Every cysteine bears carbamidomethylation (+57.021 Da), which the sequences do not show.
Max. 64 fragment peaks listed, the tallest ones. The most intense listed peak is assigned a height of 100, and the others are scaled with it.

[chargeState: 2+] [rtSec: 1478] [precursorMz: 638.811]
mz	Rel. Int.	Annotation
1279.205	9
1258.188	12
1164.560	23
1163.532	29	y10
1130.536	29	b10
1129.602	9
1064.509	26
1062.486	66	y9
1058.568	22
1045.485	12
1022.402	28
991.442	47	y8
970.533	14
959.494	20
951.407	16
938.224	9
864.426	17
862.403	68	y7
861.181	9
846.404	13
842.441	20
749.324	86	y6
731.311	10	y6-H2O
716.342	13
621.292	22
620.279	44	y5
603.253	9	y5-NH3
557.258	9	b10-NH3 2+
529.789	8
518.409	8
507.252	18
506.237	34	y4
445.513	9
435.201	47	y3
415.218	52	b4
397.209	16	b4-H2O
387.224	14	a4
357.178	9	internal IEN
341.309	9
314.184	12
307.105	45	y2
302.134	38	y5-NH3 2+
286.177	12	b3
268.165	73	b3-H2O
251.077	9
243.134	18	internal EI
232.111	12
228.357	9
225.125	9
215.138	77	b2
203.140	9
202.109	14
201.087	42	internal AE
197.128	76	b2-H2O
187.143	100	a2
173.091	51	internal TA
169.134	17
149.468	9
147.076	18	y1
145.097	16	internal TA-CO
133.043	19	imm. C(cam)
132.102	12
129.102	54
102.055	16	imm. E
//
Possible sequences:
1. LTAEIENAKCQ | 99%
Modifications: only the fixed ones; Molecular formula: C52H89N15O20S; Explained intensity: 70%; Bond coverage: 10 of 10; Observed mass: 1275.607 Da; Order not shown by the fragments: none

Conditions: The sample analysed here came from Homo sapiens. Which fragmentation method? HCD.